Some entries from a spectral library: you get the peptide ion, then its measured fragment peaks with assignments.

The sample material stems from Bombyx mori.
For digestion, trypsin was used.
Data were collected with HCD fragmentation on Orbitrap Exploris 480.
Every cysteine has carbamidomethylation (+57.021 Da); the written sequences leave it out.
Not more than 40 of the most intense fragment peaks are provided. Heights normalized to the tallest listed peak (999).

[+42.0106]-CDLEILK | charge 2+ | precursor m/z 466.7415
101.071/101
112.039/174
115.032/94
116.017/999
120.081/300
129.102/227 "y1-H2O"
130.086/185 "y1-NH3"
136.076/148
143.118/90
147.113/418 "y1"
157.097/116
159.092/233
175.054/595 "a1"
175.119/156
185.092/114
187.144/706
201.124/240
203.048/789 "b1"
215.140/129
227.066/140
229.118/399
243.135/129
260.197/448 "y2"
289.163/237
318.075/101 "b2"
325.188/136
351.646/96
358.161/918 "internal DLE"
373.282/209 "y3"
409.219/175
449.215/87
471.245/255 "internal DLEI"
502.324/140 "y4"
533.233/147
615.409/145 "y5"
648.310/200
718.327/95
719.312/523
730.435/659 "y6"
747.376/123
Est. probability: 99%

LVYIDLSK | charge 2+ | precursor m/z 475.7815
104.053/87
110.071/92
120.081/999
129.102/303 "y1-H2O"
130.086/136 "y1-NH3"
136.076/339 "immonium Y"
147.113/294 "y1"
159.077/276
172.116/133
175.119/120
185.165/480 "a2"
186.124/59
187.071/94
199.145/77
201.124/93
213.160/97 "b2"
215.140/60
217.137/307
229.119/95
234.145/100 "y2"
243.135/73
246.182/165
249.160/127
261.158/60
277.155/80
293.114/64
310.651/89
347.229/93 "y3"
375.173/67
392.182/217 "internal YID"
406.198/122
447.257/80
462.258/142 "y4"
575.342/79 "y5"
619.305/248
651.371/86
707.385/384
738.404/277 "y6"
764.457/63
820.469/58
Est. probability: 99%

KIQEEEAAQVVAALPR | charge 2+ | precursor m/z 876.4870
175.119/140 "y1"
195.113/234
197.165/240
212.140/235
214.192/127 "a2"
241.081/174
242.151/182 "internal IQ"
242.187/179 "b2"
255.145/204 "y2-NH3"
258.108/311 "internal QE"
272.172/605 "y2"
325.224/151
352.236/202 "b3-H2O"
370.246/247 "b3"
385.256/333 "y3"
387.152/158 "internal QEE"
456.295/286 "y4"
499.289/204 "b4"
527.331/672 "y5"
626.400/716 "y6"
628.325/196 "b5"
725.467/478 "y7"
746.893/197 "y14-H2O^2+"
757.372/219 "b6"
828.410/228 "b7"
853.526/748 "y8"
867.976/176 "prec-NH3^2+"
868.500/145
899.447/171 "b8"
924.564/999 "y9"
995.603/919 "y10"
1027.510/153 "b9"
1124.642/858 "y11"
1126.594/287
1253.690/860 "y12"
1382.733/782 "y13"
1493.773/244 "y14-NH3"
1510.790/688 "y14"
1623.874/256 "y15"
1624.855/228
Est. probability: 99%

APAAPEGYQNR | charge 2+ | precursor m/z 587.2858
129.102/80
130.087/52
136.076/98 "immonium Y"
141.102/265 "a2"
147.113/87
169.097/429 "b2"
175.119/124 "y1"
199.107/30 "internal PE-CO"
222.124/88 "b3-H2O"
227.101/30 "internal PE"
228.293/34
240.134/579 "b3"
247.107/66
260.195/38
283.177/124 "a4"
311.172/169 "b4"
328.148/47
432.204/146 "y7^2+"
467.719/32 "y8^2+"
496.292/47
551.762/25
569.320/35
570.267/32
578.793/29
579.294/54
633.347/48
637.306/189 "y5"
638.300/49
703.328/26
732.417/25
766.349/105 "y6"
790.368/25
845.368/31
846.377/65 "y7-NH3"
863.402/999 "y7"
903.438/29
934.439/175 "y8"
975.501/34
1005.476/248 "y9"
1102.513/29
Est. probability: 99%

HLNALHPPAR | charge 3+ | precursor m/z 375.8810
120.081/443
129.102/314
130.086/259
136.076/883
147.113/616
152.082/54
155.082/79
158.093/79 "y1-NH3"
173.092/308
175.119/497 "y1"
193.097/999
201.088/142
201.123/169
220.635/74 "y4^2+"
221.094/124
223.156/68 "a2"
232.140/61
249.098/125
249.160/54
251.150/87 "b2"
260.197/266
273.120/54
290.148/235
317.220/74
343.210/116 "y3"
357.882/136
367.213/113
409.240/243
418.272/81
418.572/147
419.187/385
436.231/102 "b4"
440.263/236 "y4"
484.751/55
506.777/73
527.787/73
531.318/55
532.273/994
549.310/259 "b5"
590.827/130
Est. probability: 99%